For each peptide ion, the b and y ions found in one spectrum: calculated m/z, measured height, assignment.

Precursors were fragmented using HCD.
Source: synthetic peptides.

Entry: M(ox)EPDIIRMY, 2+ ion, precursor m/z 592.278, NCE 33
182.081 6 y1
277.085 16 b2
313.122 1 y2
374.138 1 b3
454.239 22 y7^2+
469.223 8 y3
489.165 1 b4
582.307 15 y4
602.249 1 b5
695.391 25 y5
715.333 2 b6
810.418 19 y6
907.471 100 y7
1036.513 4 y8

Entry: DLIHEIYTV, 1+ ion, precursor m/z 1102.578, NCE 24
479.261 19 b4
608.304 56 b5
624.324 1 y5
721.388 100 b6
761.383 22 y6
874.467 6 y7
884.451 79 b7
985.499 38 b8
987.551 2 y8

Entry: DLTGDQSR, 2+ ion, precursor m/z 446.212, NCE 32
175.119 31 y1
229.118 23 b2
262.151 4 y2
330.166 1 b3
332.156 2 y6^2+
390.210 32 y3
505.237 15 y4
562.258 60 y5
663.306 100 y6

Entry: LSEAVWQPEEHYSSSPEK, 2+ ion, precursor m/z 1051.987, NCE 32
147.113 5 y1
201.123 10 b2
330.166 10 b3
373.208 16 y3
401.203 39 b4
460.240 5 y4
500.271 19 b5
634.304 10 y6
645.286 10 y11^2+
686.351 8 b6
797.368 13 y7
814.409 7 b7
934.427 9 y8
1063.469 8 y9
1192.512 3 y10
1289.564 100 y11
1417.623 8 y12
1603.702 21 y13
1702.771 5 y14

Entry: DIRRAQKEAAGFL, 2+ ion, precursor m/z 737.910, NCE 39
132.102 12 y1
229.118 8 b2
279.170 25 y2
336.192 3 y3
370.712 4 b6^2+
385.219 10 b3
434.759 18 b7^2+
478.266 4 y5
499.281 42 b8^2+
534.799 13 b9^2+
541.320 25 b4
570.318 12 b10^2+
598.828 29 b11^2+
612.358 4 b5
623.854 62 y11^2+
672.363 17 b12^2+
680.396 100 y12^2+
735.404 5 y7
740.416 33 b6
934.499 4 y9
1090.600 4 y10

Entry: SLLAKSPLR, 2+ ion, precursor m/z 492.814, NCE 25
175.119 10 y1
201.123 50 b2
288.203 1 y2
300.695 6 y5^2+
314.207 41 b3
336.214 12 y6^2+
385.245 25 b4
385.256 25 y3
392.756 100 y7^2+
449.298 10 y8^2+
472.288 52 y4
513.340 3 b5
600.372 40 b6
600.383 40 y5
671.420 51 y6
697.424 1 b7
784.504 26 y7
810.508 2 b8

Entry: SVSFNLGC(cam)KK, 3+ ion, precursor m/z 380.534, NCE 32
147.113 58 y1
187.108 36 b2
275.208 34 y2
303.176 7 y5^2+
360.197 14 y6^2+
433.731 14 y7^2+
435.238 22 y3
477.247 25 y8^2+
492.260 100 y4
605.344 67 y5
719.387 91 y6

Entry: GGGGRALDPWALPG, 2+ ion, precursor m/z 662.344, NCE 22
173.092 100 y2
286.176 12 y3
357.213 1 y4
456.231 1 b6
484.241 3 b10^2+
519.759 47 b11^2+
569.315 2 b7
576.301 66 b12^2+
576.812 37 y11^2+
624.828 4 b13^2+
640.345 3 y6
684.342 11 b8
755.372 1 y7
781.395 1 b9
868.456 1 y8
967.474 3 b10
1038.512 18 b11
1151.596 80 b12
1152.616 43 y11

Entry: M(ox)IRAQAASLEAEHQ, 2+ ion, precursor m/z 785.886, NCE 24
147.076 8 y1
284.135 61 y2
413.178 13 y3
417.228 1 b3
423.219 2 b8^2+
479.761 3 b9^2+
484.215 18 y4
544.282 8 b10^2+
579.800 8 b11^2+
613.258 6 y5
616.324 3 b5
644.322 5 b12^2+
687.361 3 b6
712.368 2 y13^2+
712.851 100 b13^2+
726.342 5 y6
758.398 7 b7
813.374 6 y7
845.430 4 b8
884.411 2 y8
955.448 2 y9
958.514 8 b9
1087.556 18 b10
1158.594 12 b11
1287.636 58 b12
1424.695 4 b13

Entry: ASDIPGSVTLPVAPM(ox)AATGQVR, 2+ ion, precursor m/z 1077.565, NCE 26
175.119 1 y1
274.103 10 b3
274.187 1 y2
387.187 5 b4
459.267 2 y4
484.240 1 b5
560.315 2 y5
607.322 2 y12^2+
628.294 2 b7
631.352 1 y6
663.864 1 y13^2+
702.389 1 y7
727.362 6 b8
828.410 10 b9
884.475 61 y18^2+
941.017 2 y19^2+
941.494 17 b10
946.477 20 y9
1017.515 11 y10
1038.547 1 b11
1116.583 2 y11
1137.615 1 b12
1208.652 4 b13
1213.636 100 y12
1326.720 10 y13
1427.767 21 y14
1526.836 4 y15
1613.868 1 y16
1670.889 2 y17
1767.942 13 y18

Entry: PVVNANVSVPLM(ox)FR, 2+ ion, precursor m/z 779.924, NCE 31
175.119 23 y1
197.128 98 b2
296.197 90 b3
410.240 28 b4
481.277 24 b5
595.320 21 b6
679.360 85 y5
694.388 21 b7
781.420 11 b8
865.460 100 y7
964.528 34 y8
1078.571 52 y9
1149.609 21 y10
1263.651 45 y11
1362.720 30 y12

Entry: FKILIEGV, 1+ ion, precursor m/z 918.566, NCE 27
276.171 42 b2
304.150 13 y3
389.255 46 b3
417.234 13 y4
502.339 97 b4
530.318 20 y5
615.423 100 b5
643.403 14 y6
744.465 84 b6
801.487 27 b7

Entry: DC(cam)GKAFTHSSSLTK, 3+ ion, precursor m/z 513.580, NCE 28
147.113 25 y1
248.160 13 y2
276.065 25 b2
333.086 3 b3
340.147 2 b6^2+
361.245 1 y3
380.203 24 y7^2+
430.727 9 y8^2+
448.277 2 y4
459.200 20 b8^2+
461.181 2 b4
502.716 10 b9^2+
504.261 9 y9^2+
532.218 4 b5
535.309 15 y5
539.780 28 y10^2+
546.232 2 b10^2+
589.748 12 b11^2+
603.828 9 y11^2+
622.341 55 y6
632.338 100 y12^2+
646.290 9 b12^2+
679.287 8 b6
696.814 12 b13^2+
712.354 6 y13^2+
759.400 13 y7
780.334 11 b7
860.447 6 y8
917.393 2 b8
1007.516 3 y9
1078.553 3 y10